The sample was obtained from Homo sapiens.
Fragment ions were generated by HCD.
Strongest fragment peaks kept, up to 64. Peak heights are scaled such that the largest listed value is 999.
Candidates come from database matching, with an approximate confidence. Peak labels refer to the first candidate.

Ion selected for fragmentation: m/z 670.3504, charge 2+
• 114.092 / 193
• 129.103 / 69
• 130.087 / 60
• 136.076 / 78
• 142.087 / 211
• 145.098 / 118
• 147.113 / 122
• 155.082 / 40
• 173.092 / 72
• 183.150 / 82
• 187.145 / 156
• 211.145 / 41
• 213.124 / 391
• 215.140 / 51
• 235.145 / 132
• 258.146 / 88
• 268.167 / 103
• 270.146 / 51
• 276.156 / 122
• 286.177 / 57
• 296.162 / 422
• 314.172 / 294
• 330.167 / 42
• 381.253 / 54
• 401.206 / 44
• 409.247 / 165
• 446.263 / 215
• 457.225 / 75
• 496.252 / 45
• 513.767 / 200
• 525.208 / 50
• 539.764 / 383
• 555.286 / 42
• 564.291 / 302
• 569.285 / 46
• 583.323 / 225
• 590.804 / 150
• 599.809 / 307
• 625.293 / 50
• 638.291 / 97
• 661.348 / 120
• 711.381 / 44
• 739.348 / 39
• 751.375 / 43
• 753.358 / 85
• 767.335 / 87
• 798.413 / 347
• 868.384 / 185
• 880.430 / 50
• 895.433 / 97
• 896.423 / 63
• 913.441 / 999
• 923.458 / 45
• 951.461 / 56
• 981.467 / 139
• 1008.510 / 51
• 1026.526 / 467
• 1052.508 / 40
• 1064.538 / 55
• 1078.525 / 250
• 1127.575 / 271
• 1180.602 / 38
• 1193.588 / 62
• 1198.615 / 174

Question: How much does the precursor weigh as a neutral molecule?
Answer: The m/z less the proton mass (1.00728), all multiplied by 2, is 1338.686 Da.

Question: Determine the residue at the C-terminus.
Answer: K = lysine.

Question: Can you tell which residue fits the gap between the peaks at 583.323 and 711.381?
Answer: The gap amounts to 128.058; the matching residue is glutamine (Q) at residue mass 128.059.

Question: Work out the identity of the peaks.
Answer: 114.092 [a1] | 129.103 [y1-H2O] | 130.087 [y1-NH3] | 142.087 [b1] | 145.098 [AT-CO internal] | 147.113 [y1] | 155.082 [AT-H2O internal] | 173.092 [AT internal] | 187.145 [TI-CO internal] | 213.124 [b2] | 215.140 [TI internal] | 258.146 [y2-H2O] | 276.156 [y2] | 286.177 [a3] | 296.162 [b3-H2O] | 314.172 [b3] | 330.167 [TID internal] | 401.206 [ATID internal] | 409.247 [b4-H2O] | 446.263 [y4] | 457.225 [y8++] | 513.767 [y9++] | 555.286 [y10-H2O++] | 564.291 [y10++] | 583.323 [y5] | 590.804 [y11-H2O++] | 599.809 [y11++] | 661.348 [precursor-H2O++] | 711.381 [y6] | 798.413 [y7] | 895.433 [y8-H2O] | 896.423 [y8-NH3] | 913.441 [y8] | 923.458 [a9] | 951.461 [b9] | 1008.510 [y9-H2O] | 1026.526 [y9] | 1064.538 [b10] | 1127.575 [y10] | 1180.602 [y11-H2O] | 1193.588 [b11] | 1198.615 [y11]

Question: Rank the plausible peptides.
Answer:
  (ac)-VATIDSQHGIEK - 99%

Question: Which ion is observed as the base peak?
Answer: At m/z 913.441 the ion is y8, which denotes the last 8 residues (DSQHGIEK), charge 1+.

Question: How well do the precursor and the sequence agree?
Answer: Error in ppm: +6.2 (calculated m/z 670.3462).

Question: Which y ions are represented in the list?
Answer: y1, y2, y4, y5, y6, y7, y8, y9, y10 and y11.

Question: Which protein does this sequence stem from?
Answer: von Willebrand factor A domain-containing protein 5A (VWA5A, O00534), residues 183 to 194.